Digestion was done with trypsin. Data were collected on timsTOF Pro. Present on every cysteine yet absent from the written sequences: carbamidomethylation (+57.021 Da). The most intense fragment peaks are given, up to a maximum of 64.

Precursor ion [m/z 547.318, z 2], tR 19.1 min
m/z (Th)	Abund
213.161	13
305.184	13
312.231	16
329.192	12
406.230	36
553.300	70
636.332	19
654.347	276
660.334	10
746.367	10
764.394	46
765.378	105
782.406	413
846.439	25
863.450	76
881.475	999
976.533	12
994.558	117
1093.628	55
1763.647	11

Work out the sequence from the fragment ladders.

Given a precursor m/z of 547.318 and a charge of 2+, the neutral mass equals 1092.621 Da.

In the y series, reading runs from the C-terminus and begins at water plus a proton (19.018):
y? 305.184: +286.166 = a gap, not read here
y? 406.230: +101.046 = T
y? 553.300: +147.070 = F
y? 654.347: +101.047 = T
y? 782.406: +128.059 = Q
y? 881.475: +99.069 = V
y? 994.558: +113.083 = L/I
What is left from the last y ion to MH+: 99.07 = V

Series: b; read from: N-terminus; start: a proton (1.007):
b2 213.161: +212.154 = a gap (could be L/I + V, in either order)
b3 312.231: +99.070 = V

These steps get as far as VLVQTFT[286.166], leaving the gaps open. L stands for leucine or isoleucine, which have the same mass.

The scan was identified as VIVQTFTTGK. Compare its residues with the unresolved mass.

- TGK: calculated 286.164, observed 286.166
The whole peptide comes to 1092.618 Da, against 1092.621 measured.

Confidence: 99%
Peak annotations: 213.161 [b2], 305.184 [y3], 312.231 [b3], 406.230 [y4], 553.300 [y5], 636.332 [y6-H2O], 654.347 [y6], 764.394 [y7-H2O], 765.378 [y7-NH3], 782.406 [y7], 881.475 [y8], 994.558 [y9], 1093.628 [parent]